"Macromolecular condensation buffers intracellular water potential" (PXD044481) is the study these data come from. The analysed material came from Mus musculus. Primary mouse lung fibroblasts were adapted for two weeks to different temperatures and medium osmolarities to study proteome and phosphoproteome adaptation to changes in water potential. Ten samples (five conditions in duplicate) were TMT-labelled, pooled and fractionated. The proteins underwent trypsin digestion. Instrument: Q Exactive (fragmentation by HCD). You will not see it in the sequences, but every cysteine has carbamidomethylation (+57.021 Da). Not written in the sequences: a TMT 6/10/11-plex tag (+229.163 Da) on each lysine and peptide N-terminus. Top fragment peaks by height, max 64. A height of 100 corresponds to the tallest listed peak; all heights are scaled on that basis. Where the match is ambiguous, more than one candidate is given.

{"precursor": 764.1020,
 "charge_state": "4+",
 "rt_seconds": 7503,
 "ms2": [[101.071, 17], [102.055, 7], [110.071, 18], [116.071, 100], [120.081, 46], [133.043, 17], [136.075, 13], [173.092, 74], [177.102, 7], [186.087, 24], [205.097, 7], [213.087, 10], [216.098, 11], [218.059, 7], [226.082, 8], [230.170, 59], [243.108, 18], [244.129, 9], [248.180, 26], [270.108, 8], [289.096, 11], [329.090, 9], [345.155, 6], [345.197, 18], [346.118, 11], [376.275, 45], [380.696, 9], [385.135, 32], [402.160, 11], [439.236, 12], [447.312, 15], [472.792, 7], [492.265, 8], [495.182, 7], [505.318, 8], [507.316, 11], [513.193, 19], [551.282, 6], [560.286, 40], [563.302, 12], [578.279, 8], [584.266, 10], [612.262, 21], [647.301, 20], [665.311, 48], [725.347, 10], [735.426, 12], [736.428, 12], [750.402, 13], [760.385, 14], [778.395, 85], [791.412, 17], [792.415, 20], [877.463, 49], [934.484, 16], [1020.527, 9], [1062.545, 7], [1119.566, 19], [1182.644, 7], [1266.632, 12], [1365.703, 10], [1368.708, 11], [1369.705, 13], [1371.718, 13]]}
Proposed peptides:
1. CSTSLVGQGFVPDGDQVLCQGCSQAGP - highly likely
Mass error: -3.4 ppm | Intensity explained: 65% | Backbone bonds with an ion: 12 of 26 | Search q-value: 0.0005 | Source protein: Four and a half LIM domains protein 3 (Fhl3, Q9R059) | Position in protein: 263-289 | Species: Mus musculus | Residues whose order the peaks leave open: C1-T3, P12-Q24
Fragment matches: 101.071 [immonium Q], 116.071 [y1], 120.081 [immonium F], 133.043 [immonium C(cam)], 173.092 [y2], 177.102 [int. GF-28], 186.087 [int. GQ], 205.097 [int. GF], 213.087 [int. PD], 216.098 [int. SQ], 218.059 [int. GC], 230.170 [tag ion], 243.108 [int. GQG], 244.129 [y3], 270.108 [int. PDG], 289.096 [int. CQ], 346.118 [int. CQG], 385.135 [int. PDGD], 513.193 [int. PDGDQ], 578.279 [b3], 612.262 [int. PDGDQV], 647.301 [b4-18], 665.311 [b4], 750.402 [a5], 760.385 [b5-18], 778.395 [b5], 877.463 [b6], 934.484 [b7], 1062.545 [b8], 1119.566 [b9], 1266.632 [b10], 1365.703 [b11]